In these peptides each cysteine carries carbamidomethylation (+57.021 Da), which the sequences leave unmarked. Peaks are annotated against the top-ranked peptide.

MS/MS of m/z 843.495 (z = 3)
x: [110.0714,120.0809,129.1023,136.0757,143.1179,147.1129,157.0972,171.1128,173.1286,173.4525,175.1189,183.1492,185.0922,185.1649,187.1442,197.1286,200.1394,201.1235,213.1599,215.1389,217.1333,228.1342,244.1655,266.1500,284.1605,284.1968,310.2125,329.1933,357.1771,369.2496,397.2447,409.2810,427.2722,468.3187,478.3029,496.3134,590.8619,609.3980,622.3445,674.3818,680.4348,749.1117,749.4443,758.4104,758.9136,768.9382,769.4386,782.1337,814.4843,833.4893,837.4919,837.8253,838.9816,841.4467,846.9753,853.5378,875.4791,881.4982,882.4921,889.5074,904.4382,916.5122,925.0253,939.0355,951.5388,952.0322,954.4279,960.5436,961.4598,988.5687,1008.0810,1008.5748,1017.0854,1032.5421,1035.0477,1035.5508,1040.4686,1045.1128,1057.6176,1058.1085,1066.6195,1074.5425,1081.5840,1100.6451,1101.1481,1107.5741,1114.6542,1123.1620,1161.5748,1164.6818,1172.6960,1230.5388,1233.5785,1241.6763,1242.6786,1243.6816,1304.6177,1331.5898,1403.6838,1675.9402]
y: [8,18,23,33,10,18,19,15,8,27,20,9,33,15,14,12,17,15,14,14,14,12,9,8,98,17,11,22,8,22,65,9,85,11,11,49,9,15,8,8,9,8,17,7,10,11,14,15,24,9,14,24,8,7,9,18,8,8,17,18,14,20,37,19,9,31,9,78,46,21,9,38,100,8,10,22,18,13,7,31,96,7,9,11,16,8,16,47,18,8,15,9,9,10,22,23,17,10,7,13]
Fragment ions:
175.1189 → y1 +R
329.1933 → y3 +PG
853.5378 → y8
427.2722 → y8 2+
590.8619 → y11 2+ +VLD
838.9816 → y15 2+
889.5074 → y16 2+ +T
925.0253 → y17 2+ +A
960.5436 → y18 2+ +A
1017.0854 → y19 2+ +L
1066.6195 → y20 2+ +V
1123.1620 → y21 2+ +I
749.1117 → y21 3+
1172.6960 → y22 2+ +V
782.1337 → y22 3+
814.4843 → y23 3+ +P
185.0922 → b2 +SP
284.1605 → b3 +V
397.2447 → b4 +I
496.3134 → b5 +V
609.3980 → b6 +L
680.4348 → b7 +A
1675.9402 → b16
1100.6451 → b21 2+
951.5388 → y9-NH3
916.5122 → y17-NH3 2+
952.0322 → y18-NH3 2+
1008.0810 → y19-H2O 2+
1008.5748 → y19-NH3 2+
1057.6176 → y20-H2O 2+
1058.1085 → y20-NH3 2+
1114.6542 → y21-NH3 2+
266.1500 → b3-H2O
478.3029 → b5-H2O
157.0972 → a2
369.2496 → a4
468.3187 → a5
837.4919 → precursor-H2O 3+
837.8253 → precursor-NH3 3+
185.1649 → internal VI-CO
197.1286 → internal PV
213.1599 → internal VI
284.1968 → internal VLA
310.2125 → internal PVI
409.2810 → internal PVIV
749.4443 → y21 3+ M+1
1101.1481 → b21 2+ M+1
First choice: SPVIVLAATNRPEVLDAALLRPGR, probability 99%
Modified residues: none; Elemental formula: C112H194N34O32; Bonds covered: 13 of 23; Precursor neutral mass: 2527.463 Da; Order not fixed by the main ion series: N10-E13, V14-D16, A17-R21, P22-G23

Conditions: Organisms in this study: Sulfurospirillum multivorans and Sulfurospirillum cavolei NBRC 109482. Conditions of this sample: material: cells; extract: crude extract, short SDS gel cleanup. Digestion enzyme: trypsin. Note that the data were acquired on Orbitrap Fusion with HCD fragmentation.